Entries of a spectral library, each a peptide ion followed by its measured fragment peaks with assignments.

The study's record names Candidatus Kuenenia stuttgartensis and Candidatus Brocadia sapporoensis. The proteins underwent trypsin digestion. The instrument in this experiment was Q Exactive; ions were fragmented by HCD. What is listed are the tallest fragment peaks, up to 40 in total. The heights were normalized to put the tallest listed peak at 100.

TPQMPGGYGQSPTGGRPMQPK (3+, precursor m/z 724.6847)
```
* 155.082 [10] <internal PG>
* 167.082 [18]
* 171.113 [29] <a2>
* 184.109 [17]
* 198.124 [10] <internal PQ-CO>
* 199.109 [20] <b2>
* 212.104 [23] <internal PGG>
* 226.119 [71] <internal PQ>
* 226.154 [18] <y2-H2O>
* 244.166 [69] <y2>
* 265.131 [11]
* 309.157 [17] <b3-H2O>
* 327.167 [53] <b3>
* 347.173 [32]
* 357.161 [27] <internal PQM>
* 375.168 [14] <internal PGGY>
* 382.211 [13]
* 430.214 [14] <a4>
* 449.216 [13]
* 458.208 [30] <b4>
* 534.788 [16] <y10²⁺>
* 560.249 [17] <internal PGGYGQ>
* 600.320 [15] <y5>
* 647.281 [13]
* 670.842 [10] <y13²⁺>
* 736.345 [12]
* 809.395 [18] <y16²⁺>
* 825.406 [11]
* 848.919 [11] <y17-H2O²⁺>
* 849.414 [19] <y17-NH3²⁺>
* 857.923 [100] <y17²⁺>
* 870.465 [18] <y8>
* 923.440 [13] <y18²⁺>
* 971.515 [14] <y9>
* 1051.546 [10] <y10-NH3>
* 1068.566 [89] <y10>
* 1155.599 [39] <y11>
* 1340.677 [20] <y13>
* 1443.688 [10]
* 1471.686 [16]
```
Confidence in the match: 0.99

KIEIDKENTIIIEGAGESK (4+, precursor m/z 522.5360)
```
* 120.081 [23]
* 129.066 [10] <internal GA>
* 129.102 [100] <y1-H2O>
* 130.086 [19] <y1-NH3>
* 136.076 [18]
* 147.113 [25] <y1>
* 159.076 [6] <internal EG-CO>
* 159.091 [8]
* 169.133 [9]
* 175.119 [6]
* 187.071 [23] <internal EG>
* 187.144 [52] <internal TI-CO>
* 197.164 [13]
* 199.180 [11]
* 200.139 [13]
* 215.139 [22] <internal TI>
* 216.097 [6] <internal NT>
* 216.134 [15] <y2-H2O>
* 228.134 [6]
* 234.144 [60] <y2>
* 240.097 [6] <internal EGA-H2O>
* 242.186 [9] <b2>
* 243.133 [10] <internal IE>
* 246.181 [8]
* 258.108 [5] <internal EGA>
* 295.128 [7]
* 297.119 [7]
* 311.171 [6]
* 345.176 [10] <y3-H2O>
* 371.228 [10] <b3>
* 420.208 [37] <y4>
* 484.312 [9] <b4>
* 491.245 [11] <y5>
* 548.266 [62] <y6>
* 578.831 [9]
* 583.823 [7] <b10-H2O²⁺>
* 599.339 [13] <b5>
* 659.298 [26] <y7-H2O>
* 677.309 [25] <y7>
* 790.392 [8] <y8>
```
Confidence in the match: 0.99

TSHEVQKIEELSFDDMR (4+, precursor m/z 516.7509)
```
* 143.119 [9]
* 147.077 [9]
* 147.113 [10]
* 158.093 [11] <y1-NH3>
* 159.092 [9]
* 173.129 [12]
* 175.120 [60] <y1>
* 187.145 [48]
* 199.181 [37]
* 201.124 [16]
* 207.114 [17]
* 215.140 [16]
* 219.150 [8]
* 229.120 [11]
* 232.141 [9]
* 243.134 [9]
* 267.109 [8]
* 306.161 [100] <y2>
* 331.109 [33]
* 342.205 [9]
* 368.231 [9]
* 385.257 [44]
* 401.288 [10]
* 421.188 [25] <y3>
* 455.189 [14] <b4>
* 456.773 [12]
* 498.342 [47]
* 534.197 [16]
* 536.215 [45] <y4>
* 554.257 [16] <b5>
* 576.291 [16]
* 682.302 [13]
* 682.421 [19]
* 683.292 [22] <y5>
* 683.416 [10]
* 684.283 [9]
* 689.378 [12]
* 770.321 [13] <y6>
* 804.402 [44]
* 821.387 [8]
```
Confidence in the match: 0.99